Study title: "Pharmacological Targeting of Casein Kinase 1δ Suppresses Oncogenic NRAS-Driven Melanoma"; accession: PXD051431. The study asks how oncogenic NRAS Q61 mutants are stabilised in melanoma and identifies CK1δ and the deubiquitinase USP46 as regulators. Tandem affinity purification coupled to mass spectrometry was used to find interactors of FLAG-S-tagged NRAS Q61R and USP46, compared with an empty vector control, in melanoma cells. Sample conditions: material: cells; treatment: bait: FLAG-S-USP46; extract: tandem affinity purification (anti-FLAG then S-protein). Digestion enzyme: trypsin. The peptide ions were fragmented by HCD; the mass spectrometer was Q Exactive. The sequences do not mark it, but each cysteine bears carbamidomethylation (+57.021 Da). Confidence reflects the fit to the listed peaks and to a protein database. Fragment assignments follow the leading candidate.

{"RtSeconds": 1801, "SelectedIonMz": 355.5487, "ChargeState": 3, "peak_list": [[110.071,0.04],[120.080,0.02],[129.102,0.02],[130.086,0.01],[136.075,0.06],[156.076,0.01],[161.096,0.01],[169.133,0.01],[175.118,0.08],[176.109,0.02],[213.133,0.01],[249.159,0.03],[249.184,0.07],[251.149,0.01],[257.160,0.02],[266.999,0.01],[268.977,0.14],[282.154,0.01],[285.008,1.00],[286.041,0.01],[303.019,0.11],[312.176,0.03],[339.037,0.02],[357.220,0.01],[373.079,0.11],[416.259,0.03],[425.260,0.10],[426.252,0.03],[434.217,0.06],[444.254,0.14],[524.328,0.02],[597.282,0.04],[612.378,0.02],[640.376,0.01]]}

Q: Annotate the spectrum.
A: [(175.118, "y1 +R"), (312.176, "y2 +H"), (425.260, "y3 +L"), (213.133, "y3++"), (524.328, "y4 +V"), (357.220, "b3 +RLS"), (444.254, "b4 +S"), (640.376, "b6 +PV"), (416.259, "a4"), (612.378, "a6"), (110.071, "H immonium")]

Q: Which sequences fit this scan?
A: RLSSPVLHR [firm]

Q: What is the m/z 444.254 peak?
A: Ion: b4. m/z: 444.254. Corresponds to the first 4 residues (RLSS), charge 1+.

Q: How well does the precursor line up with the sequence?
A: That is an error of -0.7 ppm, since the calculated m/z is 355.5490.

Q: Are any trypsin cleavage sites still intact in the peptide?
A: Yes; the enzyme missed 1, after R1.